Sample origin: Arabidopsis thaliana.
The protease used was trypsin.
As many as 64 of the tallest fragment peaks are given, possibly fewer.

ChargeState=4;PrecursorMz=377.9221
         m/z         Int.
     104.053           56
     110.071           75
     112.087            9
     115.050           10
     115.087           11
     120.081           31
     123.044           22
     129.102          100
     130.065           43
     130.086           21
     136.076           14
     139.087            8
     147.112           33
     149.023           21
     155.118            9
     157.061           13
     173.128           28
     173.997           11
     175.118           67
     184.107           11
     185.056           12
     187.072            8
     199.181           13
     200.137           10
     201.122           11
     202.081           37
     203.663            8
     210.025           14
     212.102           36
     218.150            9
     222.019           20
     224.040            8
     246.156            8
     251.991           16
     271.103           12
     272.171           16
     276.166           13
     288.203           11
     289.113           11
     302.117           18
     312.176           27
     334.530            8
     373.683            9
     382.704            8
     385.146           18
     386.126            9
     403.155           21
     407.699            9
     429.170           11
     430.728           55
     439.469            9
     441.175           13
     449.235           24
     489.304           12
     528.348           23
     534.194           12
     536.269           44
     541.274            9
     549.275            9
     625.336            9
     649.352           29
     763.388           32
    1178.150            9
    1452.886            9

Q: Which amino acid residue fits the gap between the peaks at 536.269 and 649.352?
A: Gap of 113.083 observed, consistent with residue mass 113.084 for leucine or isoleucine (L/I).

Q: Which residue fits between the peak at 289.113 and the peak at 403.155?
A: The peaks are 114.042 apart, matching asparagine (N) with residue mass 114.043.

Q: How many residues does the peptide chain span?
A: Residue count: 13.

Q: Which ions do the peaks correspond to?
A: y1 +R = 175.118, y2 +H = 312.176, y3 +H = 449.235, y4 +S = 536.269, y5 +L = 649.352, y6 +N = 763.388, y7²⁺ +P = 430.728, b2 +SN = 202.081, b3 +S = 289.113, b4 +N = 403.155, b5 +M = 534.194, y6-NH3²⁺ = 373.683, b2-NH3 = 185.056, b3-H2O = 271.103, b4-H2O = 385.146, b4-NH3 = 386.126, internal-LS-CO = 173.128, internal-PN-CO = 184.107, internal-LS = 201.122, internal-PN = 212.102, internal-PNLSH = 549.275, immonium M = 104.053, immonium H = 110.071, immonium R-NH3 = 112.087

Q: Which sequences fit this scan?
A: SNSNMDPNLSHHR
Assignment confidence: 0.99

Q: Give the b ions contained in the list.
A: b2, b3, b4 and b5.

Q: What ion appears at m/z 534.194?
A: The ion b5 accounts for m/z 534.194: the first 5 residues (SNSNM), charge 1+.

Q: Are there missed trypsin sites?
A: Missed cleavages: none.